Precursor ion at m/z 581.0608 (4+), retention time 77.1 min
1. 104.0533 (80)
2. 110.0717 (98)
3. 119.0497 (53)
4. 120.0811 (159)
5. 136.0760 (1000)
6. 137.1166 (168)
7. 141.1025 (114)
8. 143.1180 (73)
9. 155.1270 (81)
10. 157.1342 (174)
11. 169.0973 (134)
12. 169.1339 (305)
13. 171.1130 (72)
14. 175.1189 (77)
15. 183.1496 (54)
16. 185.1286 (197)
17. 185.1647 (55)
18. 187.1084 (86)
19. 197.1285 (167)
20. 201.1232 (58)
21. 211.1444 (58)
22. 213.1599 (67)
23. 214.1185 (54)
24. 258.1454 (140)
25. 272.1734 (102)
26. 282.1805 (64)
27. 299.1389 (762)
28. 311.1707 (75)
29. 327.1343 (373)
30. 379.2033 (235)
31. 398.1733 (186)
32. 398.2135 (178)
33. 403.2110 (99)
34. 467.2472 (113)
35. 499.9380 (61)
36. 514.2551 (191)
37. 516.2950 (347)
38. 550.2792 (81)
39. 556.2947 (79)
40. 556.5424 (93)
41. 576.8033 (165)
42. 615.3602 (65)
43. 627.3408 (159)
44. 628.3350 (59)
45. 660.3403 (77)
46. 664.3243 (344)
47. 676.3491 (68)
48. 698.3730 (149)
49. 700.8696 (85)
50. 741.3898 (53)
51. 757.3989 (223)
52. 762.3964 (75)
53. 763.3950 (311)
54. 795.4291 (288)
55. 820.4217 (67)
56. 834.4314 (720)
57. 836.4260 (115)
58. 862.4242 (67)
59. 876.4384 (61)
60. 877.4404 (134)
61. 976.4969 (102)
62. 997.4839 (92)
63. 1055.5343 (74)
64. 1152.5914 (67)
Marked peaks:
104.05  imm M
110.07  imm H
136.08  imm Y
137.12  y(1)-H2O
155.13  y(1)
169.13  a(2)
197.13  b(2)
282.18  int. PAL
311.17  int. PVN
398.21  y(8)²⁺
514.26  y(5)
556.29  y(20)⁴⁺
556.54  y(20)⁴⁺+i
576.80  y(11)²⁺
627.34  y(6)
698.37  y(7)
741.39  y(20)³⁺
795.43  y(8)
820.42  b(7)
1055.53  y(10)
1152.59  y(11)
Suggested sequence: VPVNWSHVNK[+8.0142]PPYPALGGNMK[+8.0142]
Posterior probability: 99%
Modifications: a heavy SILAC label on K10 and a heavy SILAC label on K21 | Theoretical neutral mass: 2320.2121 Da | Precursor mass error: +0.8 ppm | Backbone bonds with an ion: 10 of 20 | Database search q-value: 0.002 | Measured neutral mass: 2320.214 Da | Residues the ladder does not order: V3-H7, V8-K10, P12-Y13, G17-M20

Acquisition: The sample was prepared from Homo sapiens. Quantitative proteomic characterization of stomach (gastric) cancer cell lines using a SILAC-labelled reference proteome as an internal standard. Several gastric cancer cell lines (SNU-1, SNU-5, SNU-16, MKN-45, MKN-74) were analysed with replicates and peptide fractionation. Conditions of this sample: strain: SNU-1; material: cells; health: stomach cancer; fraction: fraction 7. Enzyme used for proteolysis: trypsin. The peptide ions were fragmented by HCD; the mass spectrometer was Q Exactive.